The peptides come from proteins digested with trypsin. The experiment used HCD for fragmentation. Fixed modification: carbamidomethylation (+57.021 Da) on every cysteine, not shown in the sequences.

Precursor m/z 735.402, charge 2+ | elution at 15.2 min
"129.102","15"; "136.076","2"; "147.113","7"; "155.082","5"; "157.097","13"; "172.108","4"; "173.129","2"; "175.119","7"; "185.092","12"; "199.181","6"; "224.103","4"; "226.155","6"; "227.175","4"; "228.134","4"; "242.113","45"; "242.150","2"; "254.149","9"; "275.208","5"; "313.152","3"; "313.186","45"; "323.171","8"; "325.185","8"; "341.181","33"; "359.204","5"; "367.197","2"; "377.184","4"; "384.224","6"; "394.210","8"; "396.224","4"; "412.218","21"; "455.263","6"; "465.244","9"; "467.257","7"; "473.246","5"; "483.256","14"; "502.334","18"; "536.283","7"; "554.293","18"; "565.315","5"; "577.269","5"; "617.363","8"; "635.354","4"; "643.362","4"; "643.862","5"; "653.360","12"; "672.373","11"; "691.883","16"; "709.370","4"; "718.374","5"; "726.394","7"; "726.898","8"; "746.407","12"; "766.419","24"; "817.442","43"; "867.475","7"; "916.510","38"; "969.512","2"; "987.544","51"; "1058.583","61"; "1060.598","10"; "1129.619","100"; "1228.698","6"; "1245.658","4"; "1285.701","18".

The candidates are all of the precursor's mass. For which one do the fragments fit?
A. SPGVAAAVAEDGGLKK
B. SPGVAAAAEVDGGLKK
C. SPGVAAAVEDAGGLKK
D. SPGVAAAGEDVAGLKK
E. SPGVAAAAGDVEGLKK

Candidate A. How many b and y ions does each candidate match? 22 for A, 19 for B, 20 for C, 17 for D and 17 for E.

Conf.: high, 99%
Assigned peaks:
129.102	y1-H2O
147.113	y1
155.082	int(PG)
157.097	a2
185.092	b2
224.103	b3-H2O
228.134	int(GVA)
242.113	b3
242.150	int(VAA)
254.149	int(PGV)
275.208	y2
313.186	a4
323.171	b4-H2O
325.185	int(PGVA)
341.181	b4
384.224	a5
394.210	b5-H2O
396.224	int(PGVAA)
412.218	b5
455.263	a6
465.244	b6-H2O
483.256	b6
502.334	y5
536.283	b7-H2O
554.293	b7
565.315	y12^2
617.363	y6
635.354	b8-H2O
643.362	y14^2
643.862	y14^2 13C
653.360	b8
691.883	y15^2
726.394	precursor-H2O^2
726.898	precursor-H2O^2 13C
746.407	y7
817.442	y8
916.510	y9
987.544	y10
1058.583	y11
1129.619	y12
1228.698	y13
1285.701	y14